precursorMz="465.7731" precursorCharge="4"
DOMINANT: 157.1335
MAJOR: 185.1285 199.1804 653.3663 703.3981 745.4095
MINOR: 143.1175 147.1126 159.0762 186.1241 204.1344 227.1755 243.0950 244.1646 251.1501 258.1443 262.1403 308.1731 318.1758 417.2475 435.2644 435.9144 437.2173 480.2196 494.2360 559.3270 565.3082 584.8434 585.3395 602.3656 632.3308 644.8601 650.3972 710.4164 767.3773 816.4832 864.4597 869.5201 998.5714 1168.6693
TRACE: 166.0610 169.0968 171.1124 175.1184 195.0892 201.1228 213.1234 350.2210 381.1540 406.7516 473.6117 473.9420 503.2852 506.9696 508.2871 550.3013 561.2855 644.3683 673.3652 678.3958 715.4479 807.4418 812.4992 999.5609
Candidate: AISAVIHGLEGPIK(+57.02)VNGK, 90%
Chemical formula: C83H142N24O24
Monoisotopic mass: 1859.0629 Da
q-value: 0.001
Taxon: Bdellovibrio bacteriovorus
Observed mass: 1859.063 Da
Fragment matches: internal AV-CO 143.1175, y1 147.1126, a2 157.1335, internal SA 159.0762, internal AV 171.1124, b2 185.1285, y2-H2O 186.1241, internal HG 195.0892, internal IS 201.1228, y2 204.1344, a3 244.1646, internal IH 251.1501, internal SAV 258.1443, internal IHG 308.1731, y3 318.1758, internal VIH 350.2210, y7++ 406.7516, y4 417.2475, y8++ 435.2644, y12+++ 435.9144, internal HGLE 437.2173, y13+++ 473.6117, y13+++ 13C 473.9420, y16+++ 559.3270, y11++ 584.8434, y5-NH3 585.3395, y5 602.3656, y12-H2O++ 644.3683, y12-NH3++ 644.8601, y12++ 653.3663, y6 715.4479, y7 812.4992, y8 869.5201, y9 998.5714, y11 1168.6693

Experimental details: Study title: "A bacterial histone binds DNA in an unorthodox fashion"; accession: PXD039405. Peptides were produced with trypsin as the protease. Note that fragmentation was by HCD.